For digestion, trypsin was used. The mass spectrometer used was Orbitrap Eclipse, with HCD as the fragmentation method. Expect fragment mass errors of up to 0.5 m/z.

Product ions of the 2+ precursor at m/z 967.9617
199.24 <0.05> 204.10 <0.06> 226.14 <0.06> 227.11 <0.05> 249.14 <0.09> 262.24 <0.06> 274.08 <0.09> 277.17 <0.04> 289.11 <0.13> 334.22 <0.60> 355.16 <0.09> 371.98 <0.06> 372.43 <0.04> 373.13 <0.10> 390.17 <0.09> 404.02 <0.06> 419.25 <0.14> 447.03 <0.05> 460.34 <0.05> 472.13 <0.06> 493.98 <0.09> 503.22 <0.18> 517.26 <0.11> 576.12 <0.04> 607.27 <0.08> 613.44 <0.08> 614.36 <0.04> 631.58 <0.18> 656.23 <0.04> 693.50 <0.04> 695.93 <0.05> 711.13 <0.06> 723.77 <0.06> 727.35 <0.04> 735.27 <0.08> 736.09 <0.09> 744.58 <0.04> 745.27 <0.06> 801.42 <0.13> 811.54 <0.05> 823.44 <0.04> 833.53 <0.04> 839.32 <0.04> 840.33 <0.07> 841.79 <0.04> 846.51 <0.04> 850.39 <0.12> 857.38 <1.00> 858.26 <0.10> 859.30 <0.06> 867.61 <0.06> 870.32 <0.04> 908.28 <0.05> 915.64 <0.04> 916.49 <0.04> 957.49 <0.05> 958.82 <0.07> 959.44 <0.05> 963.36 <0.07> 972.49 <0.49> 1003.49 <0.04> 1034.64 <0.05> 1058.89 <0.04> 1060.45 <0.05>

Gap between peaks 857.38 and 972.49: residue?
A difference of 115.11 is observed; it matches aspartate (D), residue mass 115.03.

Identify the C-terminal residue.
K, that is, lysine.

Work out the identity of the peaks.
262.24,y2
334.22,b3
373.13,y3-NH3
390.17,y3
419.25,a4
503.22,y4
607.27,b5
735.27,b6
801.42,y13++
839.32,y7-H2O
840.33,y7-NH3
850.39,b7
857.38,y7
858.26,y7 iso1
963.36,b8
972.49,y8
1060.45,b9-H2O

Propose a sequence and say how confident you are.
IGYIC[Carbamidomethyl]QDIDPEQLQDK (99%)

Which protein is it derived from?
Importin subunit beta-1 (Kpnb1, P70168), residues 154 to 169.

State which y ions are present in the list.
y2, y3, y4, y7, y8 and y13.